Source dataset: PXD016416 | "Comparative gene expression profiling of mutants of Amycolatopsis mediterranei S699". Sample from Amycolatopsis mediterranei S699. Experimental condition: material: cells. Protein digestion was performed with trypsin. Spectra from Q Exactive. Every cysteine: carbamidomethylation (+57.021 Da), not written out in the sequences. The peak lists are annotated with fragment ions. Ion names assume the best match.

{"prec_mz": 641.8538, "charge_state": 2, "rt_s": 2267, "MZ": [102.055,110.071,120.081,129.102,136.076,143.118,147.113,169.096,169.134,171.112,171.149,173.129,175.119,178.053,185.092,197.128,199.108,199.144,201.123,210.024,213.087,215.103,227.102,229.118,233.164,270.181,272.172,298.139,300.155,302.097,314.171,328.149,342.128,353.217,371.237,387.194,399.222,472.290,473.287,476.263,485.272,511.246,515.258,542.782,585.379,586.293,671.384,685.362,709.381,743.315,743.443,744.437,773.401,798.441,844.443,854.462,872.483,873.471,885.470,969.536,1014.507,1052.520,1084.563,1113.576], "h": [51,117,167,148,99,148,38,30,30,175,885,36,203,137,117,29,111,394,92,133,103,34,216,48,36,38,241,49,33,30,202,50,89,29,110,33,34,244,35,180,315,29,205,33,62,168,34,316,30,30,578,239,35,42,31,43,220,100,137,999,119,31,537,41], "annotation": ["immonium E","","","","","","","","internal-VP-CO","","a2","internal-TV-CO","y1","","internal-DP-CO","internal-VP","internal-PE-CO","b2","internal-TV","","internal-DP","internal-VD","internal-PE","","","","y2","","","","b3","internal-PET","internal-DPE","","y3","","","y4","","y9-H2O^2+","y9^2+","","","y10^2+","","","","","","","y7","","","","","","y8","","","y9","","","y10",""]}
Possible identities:
* VVDPETGLTVPR	99%
Mods: none | Formula: C56H95N15O19 | Error: +0.1 ppm | Protein: AMP-binding domain protein (RAM_43600, A0A9R0P6D5) | Position in protein: 371-382 | Organism: Amycolatopsis mediterranei | Order not shown by the fragments: T6-L8
Likely co-fragmented peptide: AVVESIVAGAPDR, charge 2, m/z 642.35; its peaks: 171.11 is b2 | 270.18 is b3 | 399.22 is b4 | 515.26 is y5 | 586.29 is y6 | 685.36 is y7 | 798.44 is y8